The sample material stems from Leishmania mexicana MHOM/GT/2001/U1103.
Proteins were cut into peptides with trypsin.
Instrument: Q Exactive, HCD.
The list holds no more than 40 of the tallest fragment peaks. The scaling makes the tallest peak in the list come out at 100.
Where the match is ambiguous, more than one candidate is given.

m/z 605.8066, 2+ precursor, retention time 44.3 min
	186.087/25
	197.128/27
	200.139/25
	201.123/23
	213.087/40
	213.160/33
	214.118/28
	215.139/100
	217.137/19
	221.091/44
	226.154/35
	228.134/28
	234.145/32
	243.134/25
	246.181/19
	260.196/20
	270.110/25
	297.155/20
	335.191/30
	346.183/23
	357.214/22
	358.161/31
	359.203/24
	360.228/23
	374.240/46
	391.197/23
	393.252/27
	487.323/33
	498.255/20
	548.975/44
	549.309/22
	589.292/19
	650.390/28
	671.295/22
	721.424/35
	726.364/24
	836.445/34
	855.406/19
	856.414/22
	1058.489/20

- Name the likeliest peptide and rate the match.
  YGGPDAYINIK, probability 0.99

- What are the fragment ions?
  y3 (374.240) | b2 (221.091) | y6 (721.424) | y7 (836.445) | y4 (487.323) | y5 (650.390) | int GPD (270.110) | int YIN (391.197) | y3-NH3 (357.214) | y2 (260.196)

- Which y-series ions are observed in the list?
  y2, y3, y4, y5, y6 and y7.

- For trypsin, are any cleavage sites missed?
  No site was missed.